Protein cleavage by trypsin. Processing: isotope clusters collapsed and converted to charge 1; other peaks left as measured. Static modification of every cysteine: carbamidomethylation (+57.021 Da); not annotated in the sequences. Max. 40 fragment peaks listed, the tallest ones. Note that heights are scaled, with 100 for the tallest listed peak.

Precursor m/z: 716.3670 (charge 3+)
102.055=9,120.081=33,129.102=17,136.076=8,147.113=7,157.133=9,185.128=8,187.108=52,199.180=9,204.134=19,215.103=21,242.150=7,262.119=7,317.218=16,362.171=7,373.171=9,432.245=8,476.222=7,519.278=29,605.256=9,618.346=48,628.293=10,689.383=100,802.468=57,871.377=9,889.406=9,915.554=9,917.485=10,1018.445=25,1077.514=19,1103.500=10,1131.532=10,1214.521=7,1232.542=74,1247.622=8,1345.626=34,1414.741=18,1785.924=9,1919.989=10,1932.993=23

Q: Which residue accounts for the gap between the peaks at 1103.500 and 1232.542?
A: The spacing comes out at 129.042. That corresponds to glutamate (E), residue mass 129.043.

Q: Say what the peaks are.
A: 102.055 is E immonium, 120.081 is F immonium, 129.102 is y1-H2O, 147.113 is y1, 157.133 is int(LA-CO), 185.128 is int(LA), 187.108 is a2, 204.134 is y2, 215.103 is b2, 262.119 is int(FN), 317.218 is y3, 362.171 is b3, 373.171 is int(AVSD), 432.245 is y4, 519.278 is y5, 605.256 is b5, 618.346 is y6, 689.383 is y7, 802.468 is y8, 915.554 is y9, 1103.500 is b10, 1232.542 is b11, 1345.626 is b12, 1414.741 is y14, 1785.924 is y17, 1932.993 is y18

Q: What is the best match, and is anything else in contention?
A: DVFNEKPSADELLAVSDIGK (firm, 99%)